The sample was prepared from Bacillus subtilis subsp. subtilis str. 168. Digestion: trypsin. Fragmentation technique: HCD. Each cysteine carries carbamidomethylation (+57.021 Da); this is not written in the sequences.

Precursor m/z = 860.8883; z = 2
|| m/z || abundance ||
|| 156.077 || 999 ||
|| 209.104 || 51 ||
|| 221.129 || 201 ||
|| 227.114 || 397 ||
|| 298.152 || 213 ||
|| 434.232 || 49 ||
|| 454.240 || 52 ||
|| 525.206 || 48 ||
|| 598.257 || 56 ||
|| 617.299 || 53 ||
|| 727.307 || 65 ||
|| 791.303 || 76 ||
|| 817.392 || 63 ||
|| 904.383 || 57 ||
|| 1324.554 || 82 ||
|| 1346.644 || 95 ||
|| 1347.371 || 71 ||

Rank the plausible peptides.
{"TFEM(ox)HEIAEYGVAAH": "near certain"}

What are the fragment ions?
{"y1": 156.077, "y2-H2O": 209.104, "a2": 221.129, "y2": 227.114, "y3": 298.152, "y5": 454.240, "b4": 525.206, "y6": 617.299, "b6-CH4SO": 727.307, "b6": 791.303, "y8": 817.392, "b7": 904.383, "b11": 1324.554}

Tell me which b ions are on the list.
b4, b6, b7 and b11.